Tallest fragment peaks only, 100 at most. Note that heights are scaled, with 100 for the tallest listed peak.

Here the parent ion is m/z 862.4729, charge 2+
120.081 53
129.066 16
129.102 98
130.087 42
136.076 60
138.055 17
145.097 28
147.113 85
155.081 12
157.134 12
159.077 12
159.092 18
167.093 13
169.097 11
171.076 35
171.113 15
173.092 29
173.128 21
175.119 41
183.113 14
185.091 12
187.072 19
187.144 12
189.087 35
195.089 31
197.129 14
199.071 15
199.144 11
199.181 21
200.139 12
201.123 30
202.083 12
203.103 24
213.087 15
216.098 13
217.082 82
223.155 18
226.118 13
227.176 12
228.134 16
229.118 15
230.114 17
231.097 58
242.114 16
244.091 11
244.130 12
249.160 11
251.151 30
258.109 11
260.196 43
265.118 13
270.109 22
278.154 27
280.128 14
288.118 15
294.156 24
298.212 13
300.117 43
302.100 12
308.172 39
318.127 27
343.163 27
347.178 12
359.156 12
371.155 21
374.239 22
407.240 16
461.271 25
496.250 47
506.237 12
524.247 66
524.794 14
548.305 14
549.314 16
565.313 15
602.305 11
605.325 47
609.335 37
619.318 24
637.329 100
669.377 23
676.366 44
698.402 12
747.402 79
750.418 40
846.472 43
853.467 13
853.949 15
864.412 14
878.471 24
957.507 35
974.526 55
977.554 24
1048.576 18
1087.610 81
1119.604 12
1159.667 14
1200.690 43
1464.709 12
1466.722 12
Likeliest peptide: TEVGHLIQVAAGSSNLK
How sure: 98%
Error: +2.8 ppm | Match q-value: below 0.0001 | Source protein: Aldehyde dehydrogenase, mitochondrial (Aldh2, P47738) | Residues: 266-282 | Organism: Mus musculus | Precursor neutral mass: 1722.931 Da | Residues whose order the peaks leave open: T1-E2, V3-G4
Marked peaks: b6 at 637.329; y1-H2O at 129.102; y1 at 147.113; y11 at 1087.610; y8 at 747.402; b5 at 524.247; b2 at 231.097; y10 at 974.526; y6 at 605.325; a5 at 496.250; y7 at 676.366; y2 at 260.196; y12 at 1200.690; y9 at 846.472; y1-NH3 at 130.087; b7 at 750.418; int(GHL) at 308.172; a6 at 609.335; y10-NH3 at 957.507; int(GH) at 195.089; int(EV-CO) at 201.123; int(HL) at 251.151; y4 at 461.271; b6-H2O at 619.318; a2 at 203.103; b9 at 977.554; int(VGH) at 294.156; b8 at 878.471; y13^2+ at 669.377; y3 at 374.239; int(LI-CO) at 199.181; int(HL-CO) at 223.155; b10 at 1048.576; int(QV) at 228.134; int(VGHL) at 407.240; int(AG) at 129.066; int(VA) at 171.113; int(EV) at 229.118; b2-H2O at 213.087; prec-NH3^2+ at 853.949; y5 at 548.305; b10^2+ at 524.794; int(GH-CO) at 167.093; prec-H2O^2+ at 853.467; int(AGS) at 216.098; b11 at 1119.604; int(LI) at 227.176; int(SN) at 202.083; b5-H2O at 506.237; int(QV-CO) at 200.139

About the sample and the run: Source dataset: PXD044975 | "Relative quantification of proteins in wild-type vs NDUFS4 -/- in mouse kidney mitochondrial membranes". This one is from Mus musculus. Sample conditions: material: kidney mitochondrial membranes; genotype: wild type; health: healthy; time: age 4-5 weeks. The protease here was trypsin. Spectra were acquired by HCD fragmentation; the instrument was Q Exactive HF.